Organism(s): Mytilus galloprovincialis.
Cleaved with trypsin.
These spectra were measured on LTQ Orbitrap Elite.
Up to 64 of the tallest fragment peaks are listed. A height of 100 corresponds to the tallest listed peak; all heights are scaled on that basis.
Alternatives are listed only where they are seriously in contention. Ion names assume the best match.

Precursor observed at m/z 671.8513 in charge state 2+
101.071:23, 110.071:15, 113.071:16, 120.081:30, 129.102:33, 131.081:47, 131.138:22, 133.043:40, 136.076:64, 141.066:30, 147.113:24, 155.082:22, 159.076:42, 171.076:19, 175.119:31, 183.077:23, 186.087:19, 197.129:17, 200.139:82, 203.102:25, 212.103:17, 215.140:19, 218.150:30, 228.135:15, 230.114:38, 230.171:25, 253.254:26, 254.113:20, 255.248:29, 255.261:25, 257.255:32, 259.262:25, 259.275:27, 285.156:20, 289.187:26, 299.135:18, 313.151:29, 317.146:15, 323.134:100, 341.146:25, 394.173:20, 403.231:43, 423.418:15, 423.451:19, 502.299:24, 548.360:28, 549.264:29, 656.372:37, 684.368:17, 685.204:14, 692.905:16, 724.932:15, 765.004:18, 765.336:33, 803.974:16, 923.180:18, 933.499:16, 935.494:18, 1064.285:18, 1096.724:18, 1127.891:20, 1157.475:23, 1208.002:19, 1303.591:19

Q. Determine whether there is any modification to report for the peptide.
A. Yep: cyclisation to pyroglutamate on the N-terminus.

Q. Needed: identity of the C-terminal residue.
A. Lysine, symbol K.

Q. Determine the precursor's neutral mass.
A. Multiplying (m/z − 1.00728) by 2 gives a neutral mass of 1341.688 Da.

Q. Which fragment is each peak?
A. 323.13 b4-18, 200.14 y2-18, 403.23 y4, 230.11 AAS internal, 129.10 y1-18, 218.15 y2, 313.15 a4, 289.19 y3, 341.15 b4, 147.11 y1, 502.30 y5, 101.07 immonium Q, 183.08 b2, 155.08 a2, 285.16 VNA internal, 394.17 b5-18, 254.11 b3, 299.14 STQ-18 internal, 212.10 AAS-18 internal, 317.15 STQ internal

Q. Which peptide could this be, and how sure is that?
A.
1. [Gln->pyro-Glu]-QAASASTQLVNAAK | 99%

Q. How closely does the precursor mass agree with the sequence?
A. Using the theoretical m/z of 671.8517, one obtains an error of -0.6 ppm.